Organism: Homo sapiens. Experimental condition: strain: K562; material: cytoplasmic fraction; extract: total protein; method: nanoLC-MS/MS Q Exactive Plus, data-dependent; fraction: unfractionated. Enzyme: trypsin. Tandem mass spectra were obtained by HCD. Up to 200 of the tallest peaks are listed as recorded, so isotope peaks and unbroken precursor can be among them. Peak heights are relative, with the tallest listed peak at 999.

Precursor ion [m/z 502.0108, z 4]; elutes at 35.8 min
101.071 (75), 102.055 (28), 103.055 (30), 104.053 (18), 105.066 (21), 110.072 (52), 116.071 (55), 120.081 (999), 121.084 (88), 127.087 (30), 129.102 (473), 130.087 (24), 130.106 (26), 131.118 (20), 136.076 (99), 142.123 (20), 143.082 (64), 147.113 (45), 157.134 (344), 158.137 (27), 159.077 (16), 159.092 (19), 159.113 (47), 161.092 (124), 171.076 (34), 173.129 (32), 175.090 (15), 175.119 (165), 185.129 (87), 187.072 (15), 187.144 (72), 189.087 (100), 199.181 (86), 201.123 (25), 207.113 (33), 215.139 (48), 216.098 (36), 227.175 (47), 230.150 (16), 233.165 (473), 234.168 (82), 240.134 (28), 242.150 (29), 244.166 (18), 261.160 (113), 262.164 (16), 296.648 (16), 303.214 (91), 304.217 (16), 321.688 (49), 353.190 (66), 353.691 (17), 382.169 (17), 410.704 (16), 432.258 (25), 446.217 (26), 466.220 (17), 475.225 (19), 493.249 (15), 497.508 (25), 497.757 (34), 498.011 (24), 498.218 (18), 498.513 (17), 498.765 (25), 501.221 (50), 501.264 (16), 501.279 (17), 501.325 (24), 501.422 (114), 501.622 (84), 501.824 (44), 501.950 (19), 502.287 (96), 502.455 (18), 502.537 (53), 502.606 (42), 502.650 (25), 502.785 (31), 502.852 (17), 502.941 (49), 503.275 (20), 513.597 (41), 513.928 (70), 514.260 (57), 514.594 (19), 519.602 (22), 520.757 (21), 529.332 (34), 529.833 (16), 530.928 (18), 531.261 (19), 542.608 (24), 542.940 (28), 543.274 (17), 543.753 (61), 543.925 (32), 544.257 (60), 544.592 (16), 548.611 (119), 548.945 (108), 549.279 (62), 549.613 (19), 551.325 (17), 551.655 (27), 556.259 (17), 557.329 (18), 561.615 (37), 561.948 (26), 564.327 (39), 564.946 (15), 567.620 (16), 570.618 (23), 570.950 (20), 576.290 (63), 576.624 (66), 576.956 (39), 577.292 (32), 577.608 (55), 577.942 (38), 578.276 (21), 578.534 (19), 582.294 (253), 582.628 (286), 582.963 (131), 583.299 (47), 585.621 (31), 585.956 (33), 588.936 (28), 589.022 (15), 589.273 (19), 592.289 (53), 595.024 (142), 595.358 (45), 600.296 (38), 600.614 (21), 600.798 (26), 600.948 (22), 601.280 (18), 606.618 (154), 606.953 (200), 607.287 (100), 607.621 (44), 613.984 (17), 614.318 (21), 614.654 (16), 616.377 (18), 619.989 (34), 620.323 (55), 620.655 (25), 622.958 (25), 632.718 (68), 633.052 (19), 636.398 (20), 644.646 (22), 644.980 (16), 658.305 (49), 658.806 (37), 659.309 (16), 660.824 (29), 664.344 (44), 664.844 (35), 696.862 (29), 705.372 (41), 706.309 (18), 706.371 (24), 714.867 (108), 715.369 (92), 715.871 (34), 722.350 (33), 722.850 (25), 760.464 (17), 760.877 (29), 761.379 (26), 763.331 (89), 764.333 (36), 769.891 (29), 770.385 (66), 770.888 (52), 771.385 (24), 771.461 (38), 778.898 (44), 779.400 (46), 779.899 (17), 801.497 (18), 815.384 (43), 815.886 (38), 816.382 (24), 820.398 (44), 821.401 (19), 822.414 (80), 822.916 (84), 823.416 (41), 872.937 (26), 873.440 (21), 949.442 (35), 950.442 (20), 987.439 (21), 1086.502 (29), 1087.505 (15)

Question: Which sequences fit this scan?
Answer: FLTSQTKLHEDLC(cam)EKR (high)

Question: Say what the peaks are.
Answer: 101.071 -> immonium Q; 102.055 -> immonium E; 110.072 -> immonium H; 120.081 -> immonium F; 121.084 -> immonium F isotope; 161.092 -> internal TS-CO; 171.076 -> internal TS-H2O; 175.119 -> y1; 187.144 -> internal LT-CO; 189.087 -> internal TS; 215.139 -> internal LT; 216.098 -> internal SQ; 230.150 -> internal TK; 233.165 -> a2; 234.168 -> a2 isotope; 261.160 -> b2; 262.164 -> b2 isotope; 296.648 -> y4²⁺; 303.214 -> y2; 304.217 -> y2 isotope; 353.190 -> y5²⁺; 353.691 -> y5²⁺ isotope; 410.704 -> y6²⁺; 432.258 -> y3; 466.220 -> y7-H2O²⁺; 475.225 -> y7²⁺; 497.508 -> prec-H2O⁴⁺; 497.757 -> prec-NH3⁴⁺; 498.011 -> prec-NH3⁴⁺ isotope; 519.602 -> y12³⁺; 531.261 -> internal LC(cam)EK; 543.753 -> y8²⁺; 544.257 -> y8²⁺ isotope; 548.611 -> y13³⁺; 548.945 -> y13³⁺ isotope; 549.279 -> y13³⁺ 2nd isotope; 549.613 -> y13³⁺ 3rd isotope; 582.294 -> y14³⁺; 582.628 -> y14³⁺ isotope; 582.963 -> y14³⁺ 2nd isotope; 583.299 -> y14³⁺ 3rd isotope; 592.289 -> y4; 600.296 -> y9²⁺; 600.798 -> y9²⁺ isotope; 619.989 -> y15³⁺; 620.323 -> y15³⁺ isotope; 620.655 -> y15³⁺ 2nd isotope; 664.344 -> y10²⁺; 664.844 -> y10²⁺ isotope; 705.372 -> y5; 706.371 -> y5 isotope; 714.867 -> y11²⁺; 715.369 -> y11²⁺ isotope; 715.871 -> y11²⁺ 2nd isotope; 769.891 -> y12-H2O²⁺; 770.385 -> y12-NH3²⁺; 770.888 -> y12-NH3²⁺ isotope; 771.385 -> y12-NH3²⁺ 2nd isotope; 778.898 -> y12²⁺; 779.400 -> y12²⁺ isotope; 779.899 -> y12²⁺ 2nd isotope; 820.398 -> y6; 821.401 -> y6 isotope; 822.414 -> y13²⁺; 822.916 -> y13²⁺ isotope; 823.416 -> y13²⁺ 2nd isotope; 872.937 -> y14²⁺; 873.440 -> y14²⁺ isotope; 949.442 -> y7; 950.442 -> y7 isotope; 1086.502 -> y8; 1087.505 -> y8 isotope

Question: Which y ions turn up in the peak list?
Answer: y1, y2, y3, y4, y5, y6, y7, y8, y9, y10, y11, y12, y13, y14 and y15.